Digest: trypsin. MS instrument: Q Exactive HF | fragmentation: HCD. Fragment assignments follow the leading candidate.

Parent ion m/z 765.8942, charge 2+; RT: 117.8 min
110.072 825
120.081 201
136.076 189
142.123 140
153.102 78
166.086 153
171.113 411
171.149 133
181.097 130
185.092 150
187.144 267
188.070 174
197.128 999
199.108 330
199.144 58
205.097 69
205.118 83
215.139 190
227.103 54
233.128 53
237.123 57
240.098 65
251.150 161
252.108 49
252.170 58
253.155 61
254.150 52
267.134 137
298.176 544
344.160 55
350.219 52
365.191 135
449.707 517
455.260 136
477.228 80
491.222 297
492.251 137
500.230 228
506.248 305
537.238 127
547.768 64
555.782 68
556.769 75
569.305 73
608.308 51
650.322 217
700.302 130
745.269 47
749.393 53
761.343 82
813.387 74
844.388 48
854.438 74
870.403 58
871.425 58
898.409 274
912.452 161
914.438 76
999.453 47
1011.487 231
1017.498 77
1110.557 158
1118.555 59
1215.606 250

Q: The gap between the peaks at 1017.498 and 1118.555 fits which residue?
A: With a residue mass of 101.048, threonine (T) matches the gap of 101.057.

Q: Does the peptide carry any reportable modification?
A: None to report.

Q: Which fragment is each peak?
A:
205.12	y2 +VS
455.26	y4 +HL
569.31	y5 +N
854.44	y8 +GDL
1017.50	y9 +Y
1118.56	y10 +T
1215.61	y11 +P
608.31	y11^2+
215.14	b2 +LT
650.32	y12-NH3^2+
197.13	b2-H2O
298.18	b3-H2O
187.14	a2
350.22	internal-HLV
365.19	internal-LNH
110.07	imm. H
136.08	imm. Y

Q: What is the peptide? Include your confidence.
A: LTTPTYGDLNHLVS
Assignment confidence: 0.99

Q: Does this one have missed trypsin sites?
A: No.

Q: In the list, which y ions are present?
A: y2, y4, y5, y8, y9, y10 and y11.

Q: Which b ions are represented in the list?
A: b2.

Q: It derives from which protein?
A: Tubulin beta-4A chain (TUBB4A, P04350), residues 217 to 230 (other genes whose proteins hold it: 6).